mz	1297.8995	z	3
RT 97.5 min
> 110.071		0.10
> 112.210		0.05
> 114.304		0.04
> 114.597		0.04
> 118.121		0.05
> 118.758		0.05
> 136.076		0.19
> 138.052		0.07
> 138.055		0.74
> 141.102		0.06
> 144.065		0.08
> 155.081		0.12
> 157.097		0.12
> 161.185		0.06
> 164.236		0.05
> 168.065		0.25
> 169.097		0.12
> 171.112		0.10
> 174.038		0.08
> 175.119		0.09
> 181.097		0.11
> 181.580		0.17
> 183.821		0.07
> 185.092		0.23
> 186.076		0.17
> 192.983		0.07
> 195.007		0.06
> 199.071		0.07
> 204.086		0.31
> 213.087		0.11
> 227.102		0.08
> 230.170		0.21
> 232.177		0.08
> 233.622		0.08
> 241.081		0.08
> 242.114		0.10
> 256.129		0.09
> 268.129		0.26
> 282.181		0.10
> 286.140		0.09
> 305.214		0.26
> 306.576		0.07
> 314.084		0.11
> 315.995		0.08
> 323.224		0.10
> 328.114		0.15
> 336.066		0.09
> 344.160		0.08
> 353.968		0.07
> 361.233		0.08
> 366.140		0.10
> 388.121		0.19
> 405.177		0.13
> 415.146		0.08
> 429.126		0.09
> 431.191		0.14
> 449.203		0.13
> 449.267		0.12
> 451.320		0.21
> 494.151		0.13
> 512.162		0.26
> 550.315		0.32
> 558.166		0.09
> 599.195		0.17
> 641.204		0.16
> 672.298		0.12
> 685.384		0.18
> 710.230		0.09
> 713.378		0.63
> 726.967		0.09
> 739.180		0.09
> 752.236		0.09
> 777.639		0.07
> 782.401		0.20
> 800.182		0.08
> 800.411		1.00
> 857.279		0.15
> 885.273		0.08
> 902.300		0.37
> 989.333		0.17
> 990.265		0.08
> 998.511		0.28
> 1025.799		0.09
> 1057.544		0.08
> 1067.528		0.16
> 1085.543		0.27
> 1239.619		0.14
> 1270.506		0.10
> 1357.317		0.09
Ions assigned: 449.267 (b2), 550.315 (b3), 713.378 (b4), 800.411 (b5), 998.511 (b7), 1085.543 (b8), 1239.619 (b10), 902.300 (y8-H3PO4), 989.333 (y9-H3PO4), 1270.506 (y12-H3PO4), 782.401 (b5-H2O), 1067.528 (b8-H2O), 685.384 (a4), 1057.544 (a8), 242.114 (internal-SPG), 256.129 (internal-SPA), 268.129 (internal-SPT-H2O), 282.181 (internal-PAI), 286.140 (internal-SPT), 328.114 (internal-PDD), 405.177 (internal-SPGY), 415.146 (internal-SPDD), 449.203 (internal-TYSP), 739.180 (internal-PDDS(+79.97)DE), 136.076 (immonium Y), 305.214 (intact tag)
First choice: (+304.21)-GSTYSPTSPGYSPTSPTYSLTSPAISPDDS(+79.97)DEEN
Certainty: 0.60
Other contenders: (+304.21)-GSTYSPTSPGYSPTSPTYSLTSPAIS(+79.97)PDDSDEEN - 0.20

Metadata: The sample was sourced from Mus musculus. Cleaved with trypsin. The instrument in this experiment was Orbitrap Fusion Lumos.